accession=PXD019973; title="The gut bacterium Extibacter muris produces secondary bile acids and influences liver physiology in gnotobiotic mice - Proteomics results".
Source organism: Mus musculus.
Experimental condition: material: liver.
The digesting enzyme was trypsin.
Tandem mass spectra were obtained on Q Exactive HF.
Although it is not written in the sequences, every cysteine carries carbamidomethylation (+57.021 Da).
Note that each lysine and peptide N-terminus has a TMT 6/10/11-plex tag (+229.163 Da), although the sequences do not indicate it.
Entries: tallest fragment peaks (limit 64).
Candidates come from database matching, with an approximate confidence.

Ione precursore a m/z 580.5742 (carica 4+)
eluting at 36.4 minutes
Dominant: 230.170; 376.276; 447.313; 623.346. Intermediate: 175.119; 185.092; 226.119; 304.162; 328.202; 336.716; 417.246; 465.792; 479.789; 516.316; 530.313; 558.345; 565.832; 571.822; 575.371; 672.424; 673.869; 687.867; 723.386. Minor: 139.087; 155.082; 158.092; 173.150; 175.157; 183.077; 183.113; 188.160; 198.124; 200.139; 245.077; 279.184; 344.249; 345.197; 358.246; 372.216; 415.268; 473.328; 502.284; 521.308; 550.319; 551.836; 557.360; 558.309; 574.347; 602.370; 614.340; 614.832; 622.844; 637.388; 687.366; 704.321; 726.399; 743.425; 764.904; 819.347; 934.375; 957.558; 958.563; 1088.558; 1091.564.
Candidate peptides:
- KQNETADEATTPQAK, probability 99%
Modified residues: only the fixed ones
Molecular formula: C90[13C]12H170N23[15N]3O34
Calculated mass: 2318.2686 Da
Share of listed intensity explained: 68%
Cleavages seen: 12 of 14
Source protein: Nucleolar and coiled-body phosphoprotein 1 (Nolc1, E9Q5C9)
Position in protein: 590-604
Assignments: 198.124 is PQ-CO internal, 226.119 is PQ internal, 230.170 is cleaved tag, 245.077 is DE internal, 328.202 is y4-NH3^2, 336.716 is y4^2, 358.246 is b2^2, 376.276 is y1, 415.268 is b3^2, 447.313 is y2, 479.789 is b4^2, 521.308 is b5-H2O^2, 530.313 is b5^2, 557.360 is y3-H2O, 558.345 is y3-NH3, 565.832 is b6^2, 575.371 is y3, 614.340 is b7-H2O^2, 614.832 is b7-NH3^2, 623.346 is b7^2, 672.424 is y4, 687.867 is b8^2, 723.386 is b9^2, 764.904 is b10-H2O^2, 958.563 is b4